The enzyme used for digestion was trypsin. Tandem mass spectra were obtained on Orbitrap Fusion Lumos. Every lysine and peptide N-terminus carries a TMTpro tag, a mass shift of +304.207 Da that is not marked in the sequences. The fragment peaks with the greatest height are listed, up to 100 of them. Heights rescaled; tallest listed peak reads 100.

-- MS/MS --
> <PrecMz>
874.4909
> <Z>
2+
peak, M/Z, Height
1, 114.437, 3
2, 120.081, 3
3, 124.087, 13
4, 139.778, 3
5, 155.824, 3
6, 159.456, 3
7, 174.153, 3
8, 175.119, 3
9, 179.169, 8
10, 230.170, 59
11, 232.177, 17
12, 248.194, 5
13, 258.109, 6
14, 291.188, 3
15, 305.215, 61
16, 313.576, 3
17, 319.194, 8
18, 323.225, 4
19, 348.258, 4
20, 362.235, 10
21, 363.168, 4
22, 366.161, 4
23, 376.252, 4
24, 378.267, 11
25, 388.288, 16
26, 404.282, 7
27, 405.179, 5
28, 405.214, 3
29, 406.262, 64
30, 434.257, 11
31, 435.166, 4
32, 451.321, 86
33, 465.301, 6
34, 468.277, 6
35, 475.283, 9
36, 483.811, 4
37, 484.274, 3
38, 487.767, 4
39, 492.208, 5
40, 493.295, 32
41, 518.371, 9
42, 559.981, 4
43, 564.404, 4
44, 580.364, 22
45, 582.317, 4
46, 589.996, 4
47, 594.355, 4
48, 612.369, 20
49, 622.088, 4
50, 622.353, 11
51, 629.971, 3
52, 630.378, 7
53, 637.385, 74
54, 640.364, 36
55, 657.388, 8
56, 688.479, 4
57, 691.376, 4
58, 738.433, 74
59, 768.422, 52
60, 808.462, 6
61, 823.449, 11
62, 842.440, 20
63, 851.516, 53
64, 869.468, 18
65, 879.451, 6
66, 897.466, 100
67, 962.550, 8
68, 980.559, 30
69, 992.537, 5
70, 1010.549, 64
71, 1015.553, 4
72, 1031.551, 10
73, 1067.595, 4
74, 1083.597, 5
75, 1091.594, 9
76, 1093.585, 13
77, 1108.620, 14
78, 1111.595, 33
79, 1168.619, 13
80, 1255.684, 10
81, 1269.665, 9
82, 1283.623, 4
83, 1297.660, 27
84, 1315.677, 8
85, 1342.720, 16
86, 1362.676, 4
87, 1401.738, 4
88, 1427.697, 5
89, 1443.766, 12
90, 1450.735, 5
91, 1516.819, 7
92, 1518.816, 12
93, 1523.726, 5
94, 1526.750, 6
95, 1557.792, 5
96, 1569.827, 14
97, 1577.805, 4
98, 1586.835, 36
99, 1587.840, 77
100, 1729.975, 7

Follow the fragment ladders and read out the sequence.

Since the precursor at m/z 874.4909 has charge 2+, its neutral mass is 1746.967 Da.

y-ion series, C-terminus onward, starting at 19.018 (water plus a proton):
y1 451.321: +432.303 = K(+304.21)
y2 580.364: +129.043 = E
y3 637.385: +57.021 = G
y4 738.433: +101.048 = T
y5 851.516: +113.083 = L/I
y6 980.559: +129.043 = E
y7 1108.620: +128.061 = Q
y8 1255.684: +147.064 = F
y9 1342.720: +87.036 = S
Beyond the last y ion, up to the whole peptide (MH+): 405.25 = T with the terminal +304.21

b ladder, read from the N-terminal end, beginning with a proton (1.007):
b1 406.262: +405.255 = T with the terminal +304.21
b2 493.295: +87.033 = S
b3 640.364: +147.069 = F
b4 768.422: +128.058 = Q
b5 897.466: +129.044 = E
b6 1010.549: +113.083 = L/I
b7 1111.595: +101.046 = T
b8 1168.619: +57.024 = G
b9 1297.660: +129.041 = E
MH+ - H2O - last b ion: 432.30 = K(+304.21)

With a calculated mass of 1746.965 Da, TSFQELTGEK is the matched peptide. The steps do not tell L from I, so the letters chosen there are not shown by the ladders.

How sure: 99%
Peak assignments: 120.081 -> F immonium | 258.109 -> int. QE | 305.215 -> cleaved tag | 363.168 -> int. SFQ | 378.267 -> a1 | 405.179 -> int. FQE | 406.262 -> b1 | 451.321 -> y1 | 465.301 -> a2 | 475.283 -> b2-H2O | 492.208 -> int. SFQE | 493.295 -> b2 | 580.364 -> y2 | 612.369 -> a3 | 622.353 -> b3-H2O | 637.385 -> y3 | 640.364 -> b3 | 738.433 -> y4 | 768.422 -> b4 | 851.516 -> y5 | 869.468 -> a5 | 879.451 -> b5-H2O | 897.466 -> b5 | 962.550 -> y6-H2O | 980.559 -> y6 | 992.537 -> b6-H2O | 1010.549 -> b6 | 1083.597 -> a7 | 1091.594 -> y7-NH3 | 1093.585 -> b7-H2O | 1108.620 -> y7 | 1111.595 -> b7 | 1168.619 -> b8 | 1255.684 -> y8 | 1269.665 -> a9 | 1297.660 -> b9 | 1342.720 -> y9